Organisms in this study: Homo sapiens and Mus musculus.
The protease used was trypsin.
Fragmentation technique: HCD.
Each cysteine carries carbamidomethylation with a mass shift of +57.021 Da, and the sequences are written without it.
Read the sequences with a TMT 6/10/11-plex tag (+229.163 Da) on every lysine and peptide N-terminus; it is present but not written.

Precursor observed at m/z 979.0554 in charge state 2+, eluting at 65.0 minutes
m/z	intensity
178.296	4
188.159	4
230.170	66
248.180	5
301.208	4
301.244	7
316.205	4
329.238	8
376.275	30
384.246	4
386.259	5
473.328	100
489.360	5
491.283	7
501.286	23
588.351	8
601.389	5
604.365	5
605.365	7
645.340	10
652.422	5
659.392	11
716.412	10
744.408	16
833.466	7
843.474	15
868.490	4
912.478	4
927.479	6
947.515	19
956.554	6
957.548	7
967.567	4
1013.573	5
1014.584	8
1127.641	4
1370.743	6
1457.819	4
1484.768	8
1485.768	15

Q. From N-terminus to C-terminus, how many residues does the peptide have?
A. The peptide is 15 residues long.

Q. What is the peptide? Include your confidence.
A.
- VGDSGVVLGIQDDPK (confidence 0.98)

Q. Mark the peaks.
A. y2 at 473.33 | cleaved tag at 230.17 | y1 at 376.28 | b3 at 501.29 | b6 at 744.41 | b7 at 843.47 | b5 at 645.34 | a6 at 716.41 | b13 at 1484.77 | b1 at 329.24 | y3 at 588.35 | a1 at 301.24 | b8 at 956.55 | b9 at 1013.57 | b2 at 386.26

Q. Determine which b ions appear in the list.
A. b1, b2, b3, b5, b6, b7, b8, b9 and b13.

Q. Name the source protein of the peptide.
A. Protein phosphatase 1D (PPM1D, O15297, Homo sapiens), residues 190 to 204; the same sequence is also encoded elsewhere (other genes: 1).

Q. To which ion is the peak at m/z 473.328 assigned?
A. The peak at m/z 473.328 is y2: the last 2 residues (PK), charge 1+.